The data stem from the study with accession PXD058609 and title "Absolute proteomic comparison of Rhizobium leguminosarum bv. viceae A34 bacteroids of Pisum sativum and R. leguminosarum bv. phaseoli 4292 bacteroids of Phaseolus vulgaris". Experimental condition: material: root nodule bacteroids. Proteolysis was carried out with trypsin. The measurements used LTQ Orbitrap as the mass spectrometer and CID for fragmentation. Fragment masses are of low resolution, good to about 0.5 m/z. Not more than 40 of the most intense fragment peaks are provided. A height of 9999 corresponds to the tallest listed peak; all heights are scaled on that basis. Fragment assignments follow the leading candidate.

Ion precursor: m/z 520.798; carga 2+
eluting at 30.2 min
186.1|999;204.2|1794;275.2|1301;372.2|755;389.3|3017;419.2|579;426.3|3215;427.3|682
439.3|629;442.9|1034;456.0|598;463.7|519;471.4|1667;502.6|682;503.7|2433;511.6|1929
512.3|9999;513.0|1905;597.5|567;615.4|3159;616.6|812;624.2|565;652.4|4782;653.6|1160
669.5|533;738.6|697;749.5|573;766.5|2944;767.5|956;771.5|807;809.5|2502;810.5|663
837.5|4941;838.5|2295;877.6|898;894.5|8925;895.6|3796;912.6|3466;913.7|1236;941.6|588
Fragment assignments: 204.2 y2 | 275.2 y3 | 389.3 y4 | 615.4 y6 | 771.5 y7 | 442.9 y8^2 | 941.6 y9 | 471.4 y9^2 | 426.3 b4 | 652.4 b6 | 766.5 b7 | 837.5 b8 | 894.5 b9 | 186.1 y2-H2O | 372.2 y4-NH3 | 749.5 b7-NH3 | 877.6 b9-NH3 | 738.6 a7 | 809.5 a8 | 427.3 b4 13C | 616.6 y6 13C | 653.6 b6 13C | 767.5 b7 13C | 838.5 b8 13C | 895.6 b9 13C
Top hit: VGIRPENAGK, 99%
Formula: C44H77N15O14 | Monoisotopic mass: 1039.5774 Da | Intensity explained: 67% | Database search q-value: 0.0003 | Protein match: cysteine synthase (cysK, A0A8G2IZ52) | Position in protein: 287-296 | Species: Rhizobium leguminosarum